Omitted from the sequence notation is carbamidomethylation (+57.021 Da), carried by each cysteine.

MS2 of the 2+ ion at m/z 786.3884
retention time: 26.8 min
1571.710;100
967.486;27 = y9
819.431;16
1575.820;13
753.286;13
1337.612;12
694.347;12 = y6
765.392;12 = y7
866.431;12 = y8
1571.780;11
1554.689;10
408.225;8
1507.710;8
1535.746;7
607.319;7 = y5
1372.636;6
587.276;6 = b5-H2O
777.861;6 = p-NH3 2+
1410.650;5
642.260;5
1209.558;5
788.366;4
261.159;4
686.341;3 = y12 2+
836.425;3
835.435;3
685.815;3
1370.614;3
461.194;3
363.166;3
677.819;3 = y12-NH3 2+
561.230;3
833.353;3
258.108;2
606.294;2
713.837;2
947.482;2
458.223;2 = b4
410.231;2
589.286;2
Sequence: TVEQFTTASNQAFK (firm, 99%)
Modifications: none | Elemental formula: C69H106N18O24 | Error: -0.3 ppm | Matched intensity: 25% | Cleavages seen: 7 of 13 | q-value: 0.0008 | Residues the ladder does not order: T1-V2, E3-Q4, N10-K14

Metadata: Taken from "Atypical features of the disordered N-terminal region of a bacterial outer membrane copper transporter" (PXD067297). The sample derives from Caulobacter vibrioides NA1000. Sample conditions: strain: NA1000; medium: PYE. Enzymatic digestion was performed using trypsin. The instrument was timsTOF Pro.